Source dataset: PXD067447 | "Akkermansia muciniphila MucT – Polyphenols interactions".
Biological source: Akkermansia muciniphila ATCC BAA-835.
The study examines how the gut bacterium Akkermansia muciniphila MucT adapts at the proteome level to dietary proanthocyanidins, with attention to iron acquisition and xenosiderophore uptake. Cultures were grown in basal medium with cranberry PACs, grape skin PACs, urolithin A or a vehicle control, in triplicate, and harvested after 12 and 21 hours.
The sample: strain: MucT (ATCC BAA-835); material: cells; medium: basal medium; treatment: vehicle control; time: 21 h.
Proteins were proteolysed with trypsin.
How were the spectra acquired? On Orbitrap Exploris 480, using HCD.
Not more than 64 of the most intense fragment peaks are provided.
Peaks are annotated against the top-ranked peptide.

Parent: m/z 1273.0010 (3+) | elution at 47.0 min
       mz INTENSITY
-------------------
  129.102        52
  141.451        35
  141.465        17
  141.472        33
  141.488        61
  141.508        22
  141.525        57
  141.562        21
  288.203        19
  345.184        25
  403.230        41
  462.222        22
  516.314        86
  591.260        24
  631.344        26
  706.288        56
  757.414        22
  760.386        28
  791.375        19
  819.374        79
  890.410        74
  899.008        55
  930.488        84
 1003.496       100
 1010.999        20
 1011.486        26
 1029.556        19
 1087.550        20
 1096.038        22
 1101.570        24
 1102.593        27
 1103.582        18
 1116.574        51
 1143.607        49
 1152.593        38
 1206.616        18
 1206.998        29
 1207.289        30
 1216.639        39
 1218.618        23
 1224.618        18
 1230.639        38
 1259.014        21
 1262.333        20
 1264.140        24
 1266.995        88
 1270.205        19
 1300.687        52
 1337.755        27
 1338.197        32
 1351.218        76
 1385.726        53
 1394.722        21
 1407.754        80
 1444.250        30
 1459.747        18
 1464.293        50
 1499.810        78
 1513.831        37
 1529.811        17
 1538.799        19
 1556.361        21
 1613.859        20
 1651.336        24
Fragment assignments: y(1)-H2O at 129.102, y(4) at 403.230, b(4) at 462.222, y(5) at 516.314, b(5) at 591.260, y(6) at 631.344, b(6) at 706.288, y(14)++ at 757.414, y(7) at 760.386, a(7) at 791.375, b(7) at 819.374, b(8) at 890.410, y(17)++ at 899.008, y(9) at 930.488, b(9) at 1003.496, b(19)++ at 1010.999, y(10) at 1029.556, b(21)++ at 1096.038, b(10) at 1116.574, y(11) at 1143.607, b(22)++ at 1152.593, y(34)+++ at 1206.616, b(23)++ at 1216.639, parent-H2O+++ at 1266.995, y(25)++ at 1300.687, y(26)++ at 1351.218, y(13) at 1385.726, b(26)++ at 1394.722, y(27)++ at 1407.754, b(27)++ at 1444.250, b(14) at 1459.747, y(28)++ at 1464.293, y(29)++ at 1499.810, y(14) at 1513.831, y(30)++ at 1556.361, y(31)++ at 1613.859, b(31)++ at 1651.336
Potential peptides:
#1 KAMMEDIAILTGGKCITEDLGIKLENVGIEDLGQAK - near certain, 99%
Chemical formula: C164H282N42O55S3
Precursor mass error: +2.3 ppm
Share of listed intensity explained: 70%
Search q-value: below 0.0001